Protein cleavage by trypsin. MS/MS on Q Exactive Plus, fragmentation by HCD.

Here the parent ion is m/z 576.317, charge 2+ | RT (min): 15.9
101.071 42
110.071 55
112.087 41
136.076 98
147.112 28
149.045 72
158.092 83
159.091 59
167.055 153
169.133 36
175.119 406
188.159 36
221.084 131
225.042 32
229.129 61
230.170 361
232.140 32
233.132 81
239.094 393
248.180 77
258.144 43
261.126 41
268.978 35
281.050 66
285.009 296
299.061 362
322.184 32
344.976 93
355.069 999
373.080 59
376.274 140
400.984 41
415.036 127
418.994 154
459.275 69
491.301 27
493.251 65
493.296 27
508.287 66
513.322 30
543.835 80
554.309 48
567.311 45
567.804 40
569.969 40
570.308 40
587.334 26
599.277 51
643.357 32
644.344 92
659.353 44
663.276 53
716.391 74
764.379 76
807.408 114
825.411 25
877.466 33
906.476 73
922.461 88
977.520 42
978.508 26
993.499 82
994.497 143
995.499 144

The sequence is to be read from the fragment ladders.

Precursor record: m/z 576.317 | charge 2+ | neutral mass 1150.619 Da.

The y ions, taken from the C-terminus, build up from water plus a proton (19.018):
y1 175.119: +156.101 = R
y? 508.287: +333.168 = a stretch that the mass alone does not identify
y? 825.411: +317.124 = perhaps M + W (order unknown)
Gap from the last y ion to MH+: 326.22 = P with the terminal +229.16

The b series goes from the N-terminus, and its starting value is a proton (1.007):
b? 644.344: +643.337 = a stretch that the mass alone does not identify
b? 807.408: +163.064 = Y
b? 906.476: +99.068 = V
b? 977.520: +71.044 = A
Gap between the last b ion and the whole peptide (MH+, less water): 156.10 = R

Result: [+229.1629]-P<317.124>YVAR, incomplete where a mass is shown.

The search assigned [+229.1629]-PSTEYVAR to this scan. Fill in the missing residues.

Gap 317.124 -> STE (317.122)
The peptide's calculated mass is 1150.619 Da.

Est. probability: 0.98
Peak identities: 112.087 = immonium R-NH3, 136.076 = immonium Y, 158.092 = y1-NH3, 175.119 = y1, 229.129 = y2-NH3, 230.170 = cleaved tag, 508.287 = y4, 567.311 = precursor-H2O²⁺, 567.804 = precursor-NH3²⁺, 644.344 = b4, 807.408 = b5, 825.411 = y7, 906.476 = b6, 977.520 = b7